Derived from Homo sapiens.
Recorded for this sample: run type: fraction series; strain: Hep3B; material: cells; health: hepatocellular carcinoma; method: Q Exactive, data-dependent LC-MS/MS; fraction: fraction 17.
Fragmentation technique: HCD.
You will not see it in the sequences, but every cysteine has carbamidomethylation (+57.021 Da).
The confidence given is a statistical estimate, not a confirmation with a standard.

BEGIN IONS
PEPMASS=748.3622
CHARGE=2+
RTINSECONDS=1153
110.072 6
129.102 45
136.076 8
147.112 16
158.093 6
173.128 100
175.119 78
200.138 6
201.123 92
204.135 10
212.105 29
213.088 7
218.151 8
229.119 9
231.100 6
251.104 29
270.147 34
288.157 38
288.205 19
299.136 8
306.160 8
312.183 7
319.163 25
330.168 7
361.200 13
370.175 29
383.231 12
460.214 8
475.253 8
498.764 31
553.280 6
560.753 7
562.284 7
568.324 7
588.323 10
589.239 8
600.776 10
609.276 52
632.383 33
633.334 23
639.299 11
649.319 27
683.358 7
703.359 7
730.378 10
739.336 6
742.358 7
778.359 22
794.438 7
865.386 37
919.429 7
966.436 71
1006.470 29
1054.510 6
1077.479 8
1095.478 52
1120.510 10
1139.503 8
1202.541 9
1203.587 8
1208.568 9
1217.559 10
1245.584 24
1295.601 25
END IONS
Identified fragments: y1-H2O 129.102, y1 147.112, a2 173.128, y2-H2O 200.138, b2 201.123, int ET-H2O 213.088, y2 218.151, int ET 231.100, b3-H2O 270.147, b3 288.157, y3-NH3 330.168, b4-H2O 383.231, y4 475.253, y5 562.284, y12-H2O++ 639.299, y6 649.319, y7 778.359, y8 865.386, y9 966.436, y10-H2O 1077.479, y10 1095.478, y11 1208.568, y12 1295.601
Top candidate: SLSLETSESSQEAK
Conf.: firm
Next best: n/a
Modifications: none; Theoretical neutral mass: 1494.7049 Da; Precursor error: +3.3 ppm; Cleavages seen: 11 of 13; From protein: Inositol hexakisphosphate kinase 1 (IP6K1, Q92551); Taxon: Homo sapiens; Neutral mass: 1494.710 Da